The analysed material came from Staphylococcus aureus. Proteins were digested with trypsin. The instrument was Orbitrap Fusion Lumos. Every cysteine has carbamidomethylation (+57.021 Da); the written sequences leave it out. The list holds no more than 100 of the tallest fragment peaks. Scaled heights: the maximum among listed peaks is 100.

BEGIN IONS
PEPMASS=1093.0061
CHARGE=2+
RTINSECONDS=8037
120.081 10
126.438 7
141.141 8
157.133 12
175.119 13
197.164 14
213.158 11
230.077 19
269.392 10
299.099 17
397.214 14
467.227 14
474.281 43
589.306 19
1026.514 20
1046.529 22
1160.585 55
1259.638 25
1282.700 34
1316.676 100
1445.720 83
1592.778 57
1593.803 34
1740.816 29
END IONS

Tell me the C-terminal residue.
R, arginine.

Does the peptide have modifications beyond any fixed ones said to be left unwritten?
Nope.

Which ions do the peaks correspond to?
imm F 120.081
y1 175.119
int(LV) 213.158
b2 230.077
b3-H2O 299.099
y3 474.281
y4 589.306
y8 1046.529
y9 1160.585
y10 1259.638
y11 1316.676
y12 1445.720
y13 1592.778

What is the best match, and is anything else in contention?
- DNSEFFEGVNMNLVDWLR (99%)

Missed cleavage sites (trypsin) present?
No, none.

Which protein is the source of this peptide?
ABC transporter ATP-binding protein (yheS_1, A0A2S6DH91), residues 390 to 407; number of other genes with the same peptide: 7.

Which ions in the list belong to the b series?
b2.